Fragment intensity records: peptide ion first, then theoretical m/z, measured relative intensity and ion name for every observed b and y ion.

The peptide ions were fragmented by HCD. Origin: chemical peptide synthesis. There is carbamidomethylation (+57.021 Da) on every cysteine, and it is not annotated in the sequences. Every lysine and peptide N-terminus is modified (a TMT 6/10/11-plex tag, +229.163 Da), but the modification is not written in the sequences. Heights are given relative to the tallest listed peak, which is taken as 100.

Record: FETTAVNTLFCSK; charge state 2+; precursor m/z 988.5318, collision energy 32
{376.276, 52} (y1+),
{377.239, 54} (b1+),
{463.308, 49} (y2+),
{506.281, 82} (b2+),
{607.329, 53} (b3+),
{623.338, 68} (y3+),
{708.377, 55} (b4+),
{770.407, 86} (y4+),
{779.414, 100} (b5+),
{878.482, 93} (b6+),
{883.491, 44} (y5+),
{984.539, 43} (y6+),
{992.525, 43} (b7+),
{1093.573, 41} (b8+),
{1098.582, 100} (y7+),
{1197.650, 51} (y8+),
{1206.657, 38} (b9+),
{1268.687, 46} (y9+),
{1353.725, 29} (b10+),
{1369.735, 39} (y10+),
{1470.782, 46} (y11+),
{1513.756, 13} (b11+),
{1599.825, 30} (y12+),
{1600.788, 20} (b12+)

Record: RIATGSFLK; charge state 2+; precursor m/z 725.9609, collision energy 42
{376.276, 100} (y1+),
{386.271, 41} (b1+),
{489.360, 34} (y2+),
{499.355, 6} (b2+),
{636.428, 9} (y3+),
{723.460, 6} (y4+),
{780.482, 15} (y5+),
{881.529, 11} (y6+),
{952.567, 14} (y7+),
{962.562, 8} (b7+),
{1065.651, 10} (y8+),
{1075.646, 12} (b8+)

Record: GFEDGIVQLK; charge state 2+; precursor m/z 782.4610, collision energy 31
{287.192, 8} (b1+),
{376.276, 40} (y1+),
{434.260, 9} (b2+),
{489.360, 23} (y2+),
{563.303, 19} (b3+),
{617.418, 31} (y3+),
{678.330, 100} (b4+),
{716.487, 29} (y4+),
{735.351, 11} (b5+),
{829.571, 4} (y5+),
{848.435, 31} (b6+),
{886.592, 80} (y6+),
{947.504, 23} (b7+),
{1001.619, 16} (y7+),
{1075.562, 26} (b8+),
{1130.662, 9} (y8+),
{1188.646, 19} (b9+),
{1277.730, 4} (y9+)

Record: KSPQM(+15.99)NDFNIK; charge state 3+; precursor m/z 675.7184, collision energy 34
{294.218, 18} (b1++),
{337.734, 38} (b2++),
{376.276, 100} (y1+),
{386.260, 7} (b3++),
{450.289, 74} (b4++),
{489.360, 41} (y2+),
{523.807, 23} (b5++),
{580.829, 16} (b6++),
{587.428, 20} (b1+),
{603.403, 59} (y3+),
{638.342, 90} (b7++),
{674.460, 25} (b2+),
{711.876, 13} (b8++),
{750.471, 87} (y4+),
{768.898, 28} (b9++),
{825.440, 8} (b10++),
{865.498, 23} (y5+),
{899.571, 8} (b4+),
{979.541, 23} (y6+)

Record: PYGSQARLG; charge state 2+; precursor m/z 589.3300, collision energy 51
{189.123, 18} (y2+),
{327.223, 7} (b1+),
{345.224, 15} (y3+),
{416.262, 19} (y4+),
{490.286, 64} (b2+),
{544.320, 9} (y5+),
{547.308, 100} (b3+),
{631.352, 7} (y6+),
{634.340, 66} (b4+),
{688.374, 28} (y7+),
{762.398, 36} (b5+),
{833.435, 13} (b6+),
{851.437, 18} (y8+)

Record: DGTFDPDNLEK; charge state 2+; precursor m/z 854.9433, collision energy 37
{345.197, 24} (b1+),
{376.276, 32} (y1+),
{402.219, 9} (b2+),
{503.266, 18} (b3+),
{505.318, 18} (y2+),
{618.402, 8} (y3+),
{650.335, 10} (b4+),
{732.445, 25} (y4+),
{765.362, 100} (b5+),
{847.472, 3} (y5+),
{944.525, 56} (y6+),
{977.441, 14} (b7+),
{1059.552, 4} (y7+),
{1091.484, 8} (b8+),
{1204.568, 3} (b9+),
{1206.620, 2} (y8+),
{1333.611, 3} (b10+),
{1364.690, 3} (y10+)

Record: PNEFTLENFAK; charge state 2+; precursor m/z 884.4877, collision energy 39
{327.223, 2} (b1+),
{376.276, 100} (y1+),
{441.266, 34} (b2+),
{447.313, 58} (y2+),
{570.308, 76} (b3+),
{594.381, 31} (y3+),
{708.424, 41} (y4+),
{717.377, 40} (b4+),
{818.425, 43} (b5+),
{837.467, 23} (y5+),
{931.509, 22} (b6+),
{950.551, 16} (y6+),
{1051.599, 14} (y7+),
{1060.551, 26} (b7+),
{1174.594, 20} (b8+),
{1198.667, 9} (y8+),
{1321.663, 5} (b9+),
{1327.710, 2} (y9+),
{1392.700, 5} (b10+)

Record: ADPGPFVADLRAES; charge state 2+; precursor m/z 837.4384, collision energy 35
{301.207, 91} (b1+),
{416.234, 57} (b2+),
{570.308, 5} (b4+),
{575.315, 5} (y5+),
{687.338, 8} (y13++),
{690.342, 100} (y6+),
{761.379, 2} (y7+),
{814.430, 4} (b6+),
{860.447, 1} (y8+),
{913.498, 2} (b7+),
{984.535, 31} (b8+),
{1007.516, 1} (y9+),
{1104.568, 2} (y10+),
{1161.590, 1} (y11+),
{1258.643, 40} (y12+),
{1373.670, 44} (y13+)

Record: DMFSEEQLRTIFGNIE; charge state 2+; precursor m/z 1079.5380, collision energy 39
{261.145, 7} (y2+),
{345.197, 100} (b1+),
{476.238, 39} (b2+),
{623.306, 30} (b3+),
{683.337, 10} (b9++),
{710.338, 17} (b4+),
{839.381, 32} (b5+),
{892.448, 10} (b13++),
{949.469, 37} (b14++),
{968.423, 22} (b6+),
{1096.482, 31} (b7+),
{1190.653, 10} (y10+),
{1209.566, 12} (b8+),
{1319.695, 13} (y11+),
{1535.770, 13} (y13+),
{1813.879, 11} (y15+)